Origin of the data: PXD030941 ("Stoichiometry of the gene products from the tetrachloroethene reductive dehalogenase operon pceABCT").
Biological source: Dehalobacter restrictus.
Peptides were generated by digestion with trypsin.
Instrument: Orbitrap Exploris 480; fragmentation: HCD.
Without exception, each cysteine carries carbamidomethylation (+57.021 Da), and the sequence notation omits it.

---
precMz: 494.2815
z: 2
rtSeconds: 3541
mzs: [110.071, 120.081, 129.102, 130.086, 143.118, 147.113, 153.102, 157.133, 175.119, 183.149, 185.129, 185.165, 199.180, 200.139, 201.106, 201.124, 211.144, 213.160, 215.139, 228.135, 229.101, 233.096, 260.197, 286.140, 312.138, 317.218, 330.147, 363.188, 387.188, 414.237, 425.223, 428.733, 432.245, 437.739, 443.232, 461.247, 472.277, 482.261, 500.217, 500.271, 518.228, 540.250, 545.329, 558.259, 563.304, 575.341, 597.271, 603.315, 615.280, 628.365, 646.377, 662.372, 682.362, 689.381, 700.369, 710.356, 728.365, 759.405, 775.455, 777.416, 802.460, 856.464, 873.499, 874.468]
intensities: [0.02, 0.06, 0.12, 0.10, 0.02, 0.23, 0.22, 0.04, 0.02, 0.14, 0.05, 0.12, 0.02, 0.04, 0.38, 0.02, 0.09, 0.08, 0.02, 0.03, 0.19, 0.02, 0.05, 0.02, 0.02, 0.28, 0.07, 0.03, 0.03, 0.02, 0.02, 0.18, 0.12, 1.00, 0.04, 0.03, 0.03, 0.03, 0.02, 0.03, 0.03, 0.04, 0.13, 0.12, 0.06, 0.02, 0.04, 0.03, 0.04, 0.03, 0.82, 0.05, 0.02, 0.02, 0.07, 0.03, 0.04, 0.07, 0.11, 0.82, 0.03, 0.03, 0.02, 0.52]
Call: IPMTLDGLK (confidence 99%)
PTMs: none
Precursor error: +1.4 ppm
Bonds covered: 8 of 8
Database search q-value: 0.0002
Protein: Probable transaldolase (fsa, A0A857DM02)
Interpreted peaks: y1 = 147.11, y2 = 260.20, y3 = 317.22, y4 = 432.25, y5 = 545.33, y6 = 646.38, y7 = 777.42, y8 = 874.47, y8++ = 437.74, b2 = 211.14, b4 = 443.23, b7 = 728.37, y1-H2O = 129.10, y1-NH3 = 130.09, y4-H2O = 414.24, y6-H2O = 628.37, y7-H2O = 759.41, y8-H2O = 856.46, y8-H2O++ = 428.73, b4-H2O = 425.22, b7-H2O = 710.36, a2 = 183.15, a7 = 700.37, internal PM-CO = 201.11, internal TL = 215.14, internal PM = 229.10, internal MT = 233.10, internal LDG = 286.14, internal PMT-H2O = 312.14, internal PMT = 330.15, internal TLDG = 387.19, internal PMTLD = 558.26, internal PMTLDG = 615.28
Looks chimeric with: IVLVSLTDK (2+, m/z 494.31): b2 = 213.16, y3 = 363.19, y5 = 563.30, y6 = 662.37, y7 = 775.46